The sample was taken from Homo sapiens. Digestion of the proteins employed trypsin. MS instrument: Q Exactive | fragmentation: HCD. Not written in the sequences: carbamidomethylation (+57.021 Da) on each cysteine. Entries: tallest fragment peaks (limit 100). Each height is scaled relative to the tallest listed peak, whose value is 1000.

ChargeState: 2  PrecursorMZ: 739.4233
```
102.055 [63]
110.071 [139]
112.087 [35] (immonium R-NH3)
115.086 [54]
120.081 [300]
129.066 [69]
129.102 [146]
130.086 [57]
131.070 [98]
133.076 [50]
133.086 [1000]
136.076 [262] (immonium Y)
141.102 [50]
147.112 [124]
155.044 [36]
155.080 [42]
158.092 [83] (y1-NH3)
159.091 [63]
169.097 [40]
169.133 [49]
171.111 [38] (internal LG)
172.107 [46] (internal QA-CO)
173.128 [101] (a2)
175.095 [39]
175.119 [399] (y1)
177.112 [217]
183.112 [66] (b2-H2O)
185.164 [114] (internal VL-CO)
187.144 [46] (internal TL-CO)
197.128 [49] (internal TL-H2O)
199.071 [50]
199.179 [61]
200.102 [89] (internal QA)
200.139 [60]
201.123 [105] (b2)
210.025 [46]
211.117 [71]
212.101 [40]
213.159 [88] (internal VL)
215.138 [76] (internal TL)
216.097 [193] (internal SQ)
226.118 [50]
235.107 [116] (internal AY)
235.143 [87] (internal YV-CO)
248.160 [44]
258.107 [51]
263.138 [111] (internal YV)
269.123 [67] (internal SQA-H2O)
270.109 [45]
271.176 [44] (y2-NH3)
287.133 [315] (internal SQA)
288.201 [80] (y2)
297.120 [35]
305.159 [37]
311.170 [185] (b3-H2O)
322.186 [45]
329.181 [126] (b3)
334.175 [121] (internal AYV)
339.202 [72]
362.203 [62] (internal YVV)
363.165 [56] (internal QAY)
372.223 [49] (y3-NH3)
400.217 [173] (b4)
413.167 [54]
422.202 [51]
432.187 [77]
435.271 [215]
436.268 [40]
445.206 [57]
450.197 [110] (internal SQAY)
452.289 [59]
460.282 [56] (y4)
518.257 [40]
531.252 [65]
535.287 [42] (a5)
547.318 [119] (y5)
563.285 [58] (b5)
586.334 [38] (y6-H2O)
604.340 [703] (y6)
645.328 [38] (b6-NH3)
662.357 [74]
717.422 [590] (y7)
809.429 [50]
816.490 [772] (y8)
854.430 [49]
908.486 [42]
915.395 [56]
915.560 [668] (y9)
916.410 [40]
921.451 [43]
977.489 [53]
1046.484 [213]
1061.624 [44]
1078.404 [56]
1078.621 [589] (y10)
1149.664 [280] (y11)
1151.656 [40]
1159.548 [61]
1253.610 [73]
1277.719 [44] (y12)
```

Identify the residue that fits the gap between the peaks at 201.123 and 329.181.
The residue matching the gap of 128.058 is glutamine (Q), residue mass 128.059.

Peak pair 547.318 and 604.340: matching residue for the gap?
It works out to 57.022, which fits glycine (G) (residue mass 57.021).

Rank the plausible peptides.
ISQAYVVLGSATLR, very strong

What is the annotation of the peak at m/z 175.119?
At m/z 175.119: y1, corresponding to the last residue (R), charge 1+.

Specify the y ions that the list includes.
y1, y2, y4, y5, y6, y7, y8, y9, y10, y11 and y12.